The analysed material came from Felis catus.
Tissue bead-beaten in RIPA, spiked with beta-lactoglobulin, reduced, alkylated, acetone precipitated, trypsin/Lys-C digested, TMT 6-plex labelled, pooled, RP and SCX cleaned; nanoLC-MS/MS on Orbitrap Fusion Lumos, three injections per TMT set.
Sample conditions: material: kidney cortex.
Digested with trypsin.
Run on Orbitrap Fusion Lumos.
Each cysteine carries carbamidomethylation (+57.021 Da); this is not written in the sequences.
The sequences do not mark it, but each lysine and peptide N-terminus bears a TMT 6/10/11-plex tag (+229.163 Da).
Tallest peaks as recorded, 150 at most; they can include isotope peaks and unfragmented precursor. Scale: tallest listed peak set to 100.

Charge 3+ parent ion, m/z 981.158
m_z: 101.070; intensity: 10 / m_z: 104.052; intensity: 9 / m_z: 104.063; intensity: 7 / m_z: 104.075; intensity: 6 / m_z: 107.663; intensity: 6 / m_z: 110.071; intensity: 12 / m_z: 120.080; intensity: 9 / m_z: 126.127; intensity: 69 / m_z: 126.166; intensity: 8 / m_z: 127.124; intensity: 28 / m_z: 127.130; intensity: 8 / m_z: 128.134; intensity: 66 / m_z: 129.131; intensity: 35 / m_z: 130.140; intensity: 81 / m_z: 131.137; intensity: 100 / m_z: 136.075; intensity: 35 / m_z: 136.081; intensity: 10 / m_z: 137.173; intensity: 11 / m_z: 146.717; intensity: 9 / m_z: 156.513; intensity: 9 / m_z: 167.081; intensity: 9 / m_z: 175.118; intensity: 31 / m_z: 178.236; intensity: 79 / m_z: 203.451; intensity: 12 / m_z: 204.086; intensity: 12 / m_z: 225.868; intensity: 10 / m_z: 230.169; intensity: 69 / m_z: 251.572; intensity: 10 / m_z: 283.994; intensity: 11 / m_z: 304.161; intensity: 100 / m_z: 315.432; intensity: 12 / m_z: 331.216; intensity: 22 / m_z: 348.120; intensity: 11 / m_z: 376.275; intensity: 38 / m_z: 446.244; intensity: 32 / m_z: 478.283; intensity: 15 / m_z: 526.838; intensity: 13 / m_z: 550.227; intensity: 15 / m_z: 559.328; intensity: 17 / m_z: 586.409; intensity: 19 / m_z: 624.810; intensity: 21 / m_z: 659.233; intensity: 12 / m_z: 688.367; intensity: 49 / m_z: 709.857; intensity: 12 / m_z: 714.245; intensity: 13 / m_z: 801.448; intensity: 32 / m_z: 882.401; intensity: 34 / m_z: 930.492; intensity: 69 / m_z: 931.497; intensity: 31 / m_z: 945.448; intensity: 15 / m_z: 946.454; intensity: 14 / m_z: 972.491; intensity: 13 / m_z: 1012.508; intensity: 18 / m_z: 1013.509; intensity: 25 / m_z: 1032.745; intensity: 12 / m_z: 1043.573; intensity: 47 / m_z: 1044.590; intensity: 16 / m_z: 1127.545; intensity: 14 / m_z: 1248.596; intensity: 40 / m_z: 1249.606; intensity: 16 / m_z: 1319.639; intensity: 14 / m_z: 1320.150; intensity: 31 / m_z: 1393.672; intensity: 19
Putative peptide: TDIELEIYGMEGIPEKDMDER
Estimated confidence: 99%
Runners-up: none
Molecular formula: C121[13C]8H207N27[15N]2O44S2
Calculated mass: 2940.4502 Da
Share of listed intensity explained: 69%
From protein: Zinc finger protein 207 (ZNF207, A0ABI7XXA5)
Protein positions: 73-93
Protein's organism: Felis catus
Explained peaks:
* 304.161 = y(2)
* 131.137 = reporter ion
* 130.140 = reporter ion
* 230.169 = whole tag
* 126.127 = reporter ion
* 930.492 = b(6)
* 128.134 = reporter ion
* 688.367 = b(4)
* 1043.573 = b(7)
* 1248.596 = y(8)
* 129.131 = reporter ion
* 136.075 = Imm-Y
* 801.448 = b(5)
* 446.244 = b(2)
* 175.118 = y(1)
* 1320.150 = b(19)^2 13C
* 931.497 = b(6) 13C
* 127.124 = reporter ion
* 331.216 = b(1)
* 624.810 = y(8)^2
* 559.328 = b(3)
* 1249.606 = y(8) 13C
* 945.448 = internal PEKDMD
* 550.227 = y(4)
* 1319.639 = b(19)^2
* 946.454 = internal PEKDMD 13C
* 1127.545 = y(17)^2
* 709.857 = y(10)^2
* 104.052 = Imm-M
* 127.130 = reporter ion